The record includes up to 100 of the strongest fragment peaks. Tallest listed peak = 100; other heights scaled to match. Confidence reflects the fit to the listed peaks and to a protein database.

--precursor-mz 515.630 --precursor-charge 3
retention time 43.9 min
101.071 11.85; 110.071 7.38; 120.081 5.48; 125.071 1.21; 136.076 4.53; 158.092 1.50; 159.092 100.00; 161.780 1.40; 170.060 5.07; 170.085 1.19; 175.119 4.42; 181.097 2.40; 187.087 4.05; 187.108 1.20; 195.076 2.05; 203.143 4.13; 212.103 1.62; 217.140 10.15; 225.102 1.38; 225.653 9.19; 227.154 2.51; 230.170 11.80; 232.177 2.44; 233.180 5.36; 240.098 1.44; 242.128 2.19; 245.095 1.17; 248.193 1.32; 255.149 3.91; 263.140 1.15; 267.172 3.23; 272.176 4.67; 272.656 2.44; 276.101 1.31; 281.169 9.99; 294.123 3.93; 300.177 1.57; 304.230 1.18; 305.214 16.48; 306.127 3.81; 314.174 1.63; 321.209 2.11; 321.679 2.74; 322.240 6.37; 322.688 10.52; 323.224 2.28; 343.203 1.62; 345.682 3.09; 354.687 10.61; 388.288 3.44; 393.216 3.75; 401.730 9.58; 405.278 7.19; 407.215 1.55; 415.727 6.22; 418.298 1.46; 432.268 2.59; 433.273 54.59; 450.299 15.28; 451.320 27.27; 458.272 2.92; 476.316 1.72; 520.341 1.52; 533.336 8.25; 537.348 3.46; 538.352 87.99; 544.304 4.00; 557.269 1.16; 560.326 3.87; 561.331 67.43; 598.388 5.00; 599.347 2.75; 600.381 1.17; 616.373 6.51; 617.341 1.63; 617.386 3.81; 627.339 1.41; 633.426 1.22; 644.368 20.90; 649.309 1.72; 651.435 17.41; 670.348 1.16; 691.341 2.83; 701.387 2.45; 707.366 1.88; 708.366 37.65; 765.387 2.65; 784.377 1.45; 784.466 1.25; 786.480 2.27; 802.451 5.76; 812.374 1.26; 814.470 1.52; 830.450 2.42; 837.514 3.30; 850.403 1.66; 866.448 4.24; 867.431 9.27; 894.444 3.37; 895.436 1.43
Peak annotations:
451.320 → y1 +K(+304.21)
538.352 → y2 +S
651.435 → y3 +I
837.514 → y4 +W
433.273 → b1 +(+304.21)-Q
561.331 → b2 +Q
708.366 → b3 +M(+15.99)
894.444 → b4 +W
520.341 → y2-18
633.426 → y3-18
544.304 → b2-17
644.368 → b3-64
691.341 → b3-17
830.450 → b4-64
405.278 → a1
533.336 → a2
866.448 → a4
276.101 → int QM(+15.99)
101.071 → imm Q
159.092 → imm W
305.214 → intact tag
Peptide: (+304.21)-QQM(+15.99)WISK(+304.21) - 99%
Calculated monoisotopic mass: 1543.8678 Da
Matched intensity: 63%
Cleavages seen: 6 of 6
Measured neutral mass: 1543.868 Da
Peptide ends: one end was not made by the enzyme

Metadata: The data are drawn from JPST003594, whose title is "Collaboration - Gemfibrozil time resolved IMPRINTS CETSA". The biological source of the sample is Homo sapiens. The digest was prepared with trypsin. How were the spectra acquired? On Q Exactive, using HCD.